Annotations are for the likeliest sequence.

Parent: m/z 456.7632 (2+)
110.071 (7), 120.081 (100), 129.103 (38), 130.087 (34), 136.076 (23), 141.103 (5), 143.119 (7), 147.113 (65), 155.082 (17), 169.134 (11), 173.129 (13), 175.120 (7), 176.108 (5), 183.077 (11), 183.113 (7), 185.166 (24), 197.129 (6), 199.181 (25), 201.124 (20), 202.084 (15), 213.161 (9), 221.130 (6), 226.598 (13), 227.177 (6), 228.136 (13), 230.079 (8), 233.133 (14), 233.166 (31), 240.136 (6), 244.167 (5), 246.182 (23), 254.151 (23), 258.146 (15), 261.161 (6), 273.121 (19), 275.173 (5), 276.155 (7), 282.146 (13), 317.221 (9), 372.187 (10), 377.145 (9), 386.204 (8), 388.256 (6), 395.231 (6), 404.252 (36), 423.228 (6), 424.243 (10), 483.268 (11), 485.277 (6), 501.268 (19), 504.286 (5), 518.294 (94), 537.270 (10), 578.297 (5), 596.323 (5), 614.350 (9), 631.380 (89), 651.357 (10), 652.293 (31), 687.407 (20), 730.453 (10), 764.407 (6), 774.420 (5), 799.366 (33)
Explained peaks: 147.113 -> y_1 +K | 246.182 -> y_2 +V | 317.221 -> y_3 +A | 404.252 -> y_4 +S | 518.294 -> y_5 +N | 631.380 -> y_6 +L | 730.453 -> y_7 +V | 183.077 -> b_2 +[Gln->pyro-Glu]-QA | 282.146 -> b_3 +V | 395.231 -> b_4 +L | 129.103 -> y_1-H2O | 130.087 -> y_1-NH3 | 501.268 -> y_5-NH3 | 614.350 -> y_6-NH3 | 578.297 -> b_6-H2O | 155.082 -> a_2 | 254.151 -> a_3 | 185.166 -> int(VL-CO) | 202.084 -> int(NS) | 213.161 -> int(VL) | 228.136 -> int(LN) | 240.136 -> int(SAV-H2O) | 258.146 -> int(SAV) | 273.121 -> int(NSA) | 372.187 -> int(NSAV) | 386.204 -> int(LNSA)
Top hit: [Gln->pyro-Glu]-QAVLNSAVK [99%]
Modifications: cyclisation to pyroglutamate on the N-terminus
Theoretical neutral mass: 911.5076 Da
Error: +4.6 ppm
Share of listed intensity explained: 55%
Bonds covered: 7 of 8
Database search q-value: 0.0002

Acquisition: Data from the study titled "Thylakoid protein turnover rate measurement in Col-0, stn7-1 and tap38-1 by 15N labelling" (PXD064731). Organism of origin: Arabidopsis thaliana. The sample: strain: Col-0; genotype: wild type; treatment: 15N metabolic labelling. Enzyme: trypsin. Fragment spectra were generated by HCD and measured on Orbitrap Exploris 240.